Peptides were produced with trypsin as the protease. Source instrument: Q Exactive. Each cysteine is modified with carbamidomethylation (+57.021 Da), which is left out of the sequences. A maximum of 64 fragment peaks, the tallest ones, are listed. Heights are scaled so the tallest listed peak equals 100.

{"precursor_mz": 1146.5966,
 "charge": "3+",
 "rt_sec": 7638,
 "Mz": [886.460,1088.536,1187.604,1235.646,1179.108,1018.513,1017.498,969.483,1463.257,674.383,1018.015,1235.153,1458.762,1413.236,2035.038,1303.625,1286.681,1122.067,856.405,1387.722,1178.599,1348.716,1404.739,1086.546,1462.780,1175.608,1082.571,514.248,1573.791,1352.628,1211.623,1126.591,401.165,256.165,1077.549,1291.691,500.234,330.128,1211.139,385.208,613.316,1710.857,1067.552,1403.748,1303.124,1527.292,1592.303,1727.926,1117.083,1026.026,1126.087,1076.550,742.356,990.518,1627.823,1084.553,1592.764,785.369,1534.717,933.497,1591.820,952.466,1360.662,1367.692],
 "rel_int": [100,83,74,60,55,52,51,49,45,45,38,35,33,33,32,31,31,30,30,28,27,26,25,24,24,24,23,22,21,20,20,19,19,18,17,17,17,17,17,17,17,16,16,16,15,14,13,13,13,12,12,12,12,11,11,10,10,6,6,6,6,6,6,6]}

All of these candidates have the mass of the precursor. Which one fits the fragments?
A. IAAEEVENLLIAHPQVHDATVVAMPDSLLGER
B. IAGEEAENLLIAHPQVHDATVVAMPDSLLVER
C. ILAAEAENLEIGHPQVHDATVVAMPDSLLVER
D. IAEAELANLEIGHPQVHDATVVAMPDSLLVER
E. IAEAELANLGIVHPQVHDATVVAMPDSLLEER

A, sequence IAAEEVENLLIAHPQVHDATVVAMPDSLLGER. The b and y ions that match come to 38 for A, 4 for B, 3 for C, 7 for D and 4 for E.

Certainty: high
Ion assignments: 256.165 is b3 | 330.128 is int AEE | 385.208 is b4 | 401.165 is int AAEE | 514.248 is b5 | 613.316 is b6 | 674.383 is y6 | 742.356 is b7 | 856.405 is b8 | 886.460 is y8 | 952.466 is b9-NH3 | 969.483 is b9 | 990.518 is b18(2+) | 1017.498 is y9 | 1018.015 is y19(2+) | 1018.513 is y19(2+) iso1 | 1026.026 is b19(2+) | 1067.552 is b20-H2O(2+) | 1076.550 is b20(2+) | 1077.549 is y20-H2O(2+) | 1082.571 is b10 | 1086.546 is y20(2+) | 1088.536 is y10 | 1117.083 is b21-H2O(2+) | 1122.067 is y21(2+) | 1126.087 is b21(2+) | 1126.591 is b21(2+) iso1 | 1175.608 is b22(2+) | 1178.599 is y22(2+) | 1179.108 is y22(2+) iso1 | 1187.604 is y11 | 1211.139 is b23(2+) | 1235.153 is y23(2+) | 1235.646 is y23(2+) iso1 | 1286.681 is y12 | 1291.691 is y24(2+) | 1348.716 is y25(2+) | 1387.722 is y13 | 1403.748 is b13 | 1404.739 is y26-NH3(2+) | 1413.236 is y26(2+) | 1458.762 is y14 | 1462.780 is y27(2+) | 1527.292 is y28(2+) | 1573.791 is y15 | 1591.820 is y29(2+) | 1710.857 is y16 | 1727.926 is b16 | 2035.038 is y19